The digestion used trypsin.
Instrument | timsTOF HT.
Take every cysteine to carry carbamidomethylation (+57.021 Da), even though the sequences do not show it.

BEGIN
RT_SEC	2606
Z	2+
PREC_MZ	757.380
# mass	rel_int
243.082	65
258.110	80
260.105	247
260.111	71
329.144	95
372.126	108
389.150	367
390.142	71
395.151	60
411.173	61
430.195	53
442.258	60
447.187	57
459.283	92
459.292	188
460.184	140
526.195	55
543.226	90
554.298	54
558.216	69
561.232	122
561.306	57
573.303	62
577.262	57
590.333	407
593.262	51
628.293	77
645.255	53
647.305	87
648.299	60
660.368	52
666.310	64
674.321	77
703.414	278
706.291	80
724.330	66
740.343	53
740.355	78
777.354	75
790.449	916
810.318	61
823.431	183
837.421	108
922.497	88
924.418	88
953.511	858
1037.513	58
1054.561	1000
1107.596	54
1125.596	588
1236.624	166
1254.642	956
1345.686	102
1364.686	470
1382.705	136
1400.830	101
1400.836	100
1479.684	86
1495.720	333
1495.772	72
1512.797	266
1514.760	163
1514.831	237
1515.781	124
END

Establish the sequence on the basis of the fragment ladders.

For the precursor at m/z 757.380 in charge state 2+, the neutral mass is 1512.745 Da.

y ladder (C-terminus first), start = water + proton (19.018):
y(n) 459.292: +440.274 = a gap that this step does not resolve
y(n) 590.333: +131.041 = M
y(n) 703.414: +113.081 = L/I
y(n) 790.449: +87.035 = S
y(n) 953.511: +163.062 = Y
y(n) 1054.561: +101.050 = T
y(n) 1125.596: +71.035 = A
y(n) 1254.642: +129.046 = E
y(n) 1382.705: +128.063 = Q
Subtract the last y ion from the whole peptide (MH+): 131.05 = M

b-ion ladder, read starting at the N-terminus, from a single proton (1.007):
b2 260.105: +259.098 = a gap, perhaps C(+57.02) + V, or M + Q
b3 389.150: +129.045 = E
b4 460.184: +71.034 = A
b5 561.232: +101.048 = T
b(n) 924.418: +363.186 = a gap that this step does not resolve

Reading, N- to C-terminus: MQEATYSLM<gap 440.274> (unresolved stretches are given as masses). Read L as L or I.

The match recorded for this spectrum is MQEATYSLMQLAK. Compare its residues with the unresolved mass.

- QLAK: calculated 440.275, observed 440.274
The peptide's calculated mass is 1512.732 Da.

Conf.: very strong
Matched peaks: 243.08 b2-NH3 | 258.11 int QE | 260.11 b2 | 329.14 int QEA | 372.13 b3-NH3 | 389.15 b3 | 430.20 int QEAT | 459.29 y4 | 460.18 b4 | 543.23 b5-H2O | 554.30 y10-H2O(2+) | 561.23 b5 | 573.30 y5-NH3 | 590.33 y5 | 703.41 y6 | 706.29 b6-H2O | 790.45 y7 | 924.42 b8 | 953.51 y8 | 1054.56 y9 | 1107.60 y10-H2O | 1125.60 y10 | 1236.62 y11-H2O | 1254.64 y11 | 1364.69 y12-H2O | 1382.71 y12